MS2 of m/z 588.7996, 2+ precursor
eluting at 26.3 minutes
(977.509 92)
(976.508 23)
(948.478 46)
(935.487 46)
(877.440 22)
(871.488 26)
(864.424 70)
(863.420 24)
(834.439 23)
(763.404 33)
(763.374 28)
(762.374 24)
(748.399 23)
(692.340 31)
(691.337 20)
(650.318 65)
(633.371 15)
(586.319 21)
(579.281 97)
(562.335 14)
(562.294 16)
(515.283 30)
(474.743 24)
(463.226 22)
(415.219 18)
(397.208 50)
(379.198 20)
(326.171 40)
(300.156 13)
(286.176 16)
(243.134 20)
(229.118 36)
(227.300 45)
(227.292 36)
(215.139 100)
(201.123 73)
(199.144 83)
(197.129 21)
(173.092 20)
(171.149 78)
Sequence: DLAEDAPW(kyn)KK, medium, 75%
Observed mass: 1175.585 Da
Assigned peaks: a(2) at 201.12, b(2) at 229.12, b(3) at 300.16, y(8)++ at 474.74, y(4) at 562.34, y(5) at 633.37, y(6) at 748.40, y(7) at 877.44, y(8) at 948.48

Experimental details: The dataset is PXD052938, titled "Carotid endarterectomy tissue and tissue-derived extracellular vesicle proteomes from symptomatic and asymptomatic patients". Taxonomy: Homo sapiens. The proteins had been digested by trypsin. The instrument was Orbitrap Exploris 480, and the fragmentation method was HCD.